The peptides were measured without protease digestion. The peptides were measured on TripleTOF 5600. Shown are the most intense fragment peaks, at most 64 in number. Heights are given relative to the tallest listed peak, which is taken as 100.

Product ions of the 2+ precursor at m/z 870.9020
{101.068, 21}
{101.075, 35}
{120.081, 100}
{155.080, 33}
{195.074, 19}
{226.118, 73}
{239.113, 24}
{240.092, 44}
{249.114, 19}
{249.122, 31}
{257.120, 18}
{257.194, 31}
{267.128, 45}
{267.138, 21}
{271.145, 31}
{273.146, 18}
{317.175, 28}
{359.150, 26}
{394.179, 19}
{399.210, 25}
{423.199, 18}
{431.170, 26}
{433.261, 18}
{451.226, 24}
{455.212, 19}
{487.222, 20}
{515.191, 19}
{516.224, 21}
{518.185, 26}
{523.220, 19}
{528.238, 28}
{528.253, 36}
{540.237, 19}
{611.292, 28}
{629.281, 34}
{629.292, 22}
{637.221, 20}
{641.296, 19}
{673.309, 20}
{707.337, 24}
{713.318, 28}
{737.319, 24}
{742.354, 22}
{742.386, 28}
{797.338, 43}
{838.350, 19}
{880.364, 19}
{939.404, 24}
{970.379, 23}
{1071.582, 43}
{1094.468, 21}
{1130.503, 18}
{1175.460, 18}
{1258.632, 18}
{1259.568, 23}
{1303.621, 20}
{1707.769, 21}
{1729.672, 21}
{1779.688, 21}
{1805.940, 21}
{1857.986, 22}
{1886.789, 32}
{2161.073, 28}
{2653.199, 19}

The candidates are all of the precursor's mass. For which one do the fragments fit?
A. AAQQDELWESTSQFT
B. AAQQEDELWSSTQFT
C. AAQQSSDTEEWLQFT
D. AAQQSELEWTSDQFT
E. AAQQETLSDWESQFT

E (AAQQETLSDWESQFT). Matched b and y ions stand at 4 for A, 4 for B, 3 for C, 3 for D and 9 for E.

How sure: 99%
Identified fragments: 267.14 = y2; 797.34 = y6; 271.15 = b3; 399.21 = b4; 528.24 = b5; 629.29 = b6; 742.39 = b7; 1130.50 = b10; 1259.57 = b11; 249.12 = y2-H2O; 1094.47 = y9-H2O; 611.29 = b6-H2O; 487.22 = int(QQET); 101.08 = imm(Q); 120.08 = imm(F)